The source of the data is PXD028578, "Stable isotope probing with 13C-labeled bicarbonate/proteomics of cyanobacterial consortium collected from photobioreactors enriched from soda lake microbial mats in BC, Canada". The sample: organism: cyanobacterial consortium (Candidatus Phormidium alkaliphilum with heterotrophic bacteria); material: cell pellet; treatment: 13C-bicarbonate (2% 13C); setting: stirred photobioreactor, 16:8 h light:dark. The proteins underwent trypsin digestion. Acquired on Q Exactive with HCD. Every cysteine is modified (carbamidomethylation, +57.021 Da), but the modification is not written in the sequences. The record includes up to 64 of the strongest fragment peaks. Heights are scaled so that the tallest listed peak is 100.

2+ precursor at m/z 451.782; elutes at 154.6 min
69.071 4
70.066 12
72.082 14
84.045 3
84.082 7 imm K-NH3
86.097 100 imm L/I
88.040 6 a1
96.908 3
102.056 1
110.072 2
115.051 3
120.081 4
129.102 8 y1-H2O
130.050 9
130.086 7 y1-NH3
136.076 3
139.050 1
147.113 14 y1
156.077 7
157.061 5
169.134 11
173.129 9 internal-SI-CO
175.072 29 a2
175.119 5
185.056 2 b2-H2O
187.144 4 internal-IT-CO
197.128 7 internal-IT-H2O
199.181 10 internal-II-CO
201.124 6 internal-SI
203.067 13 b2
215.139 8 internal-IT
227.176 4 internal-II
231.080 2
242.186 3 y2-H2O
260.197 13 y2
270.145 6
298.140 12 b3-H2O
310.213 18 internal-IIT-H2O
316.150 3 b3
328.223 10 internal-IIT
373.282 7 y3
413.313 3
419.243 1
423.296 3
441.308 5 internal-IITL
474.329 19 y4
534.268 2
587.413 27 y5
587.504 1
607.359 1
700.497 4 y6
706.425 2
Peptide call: DSIITLLK [0.99]
Chemical formula: C41H75N9O13 | Calculated monoisotopic mass: 901.5484 Da | Bond coverage: 6 of 7 | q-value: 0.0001 | Observed mass: 901.549 Da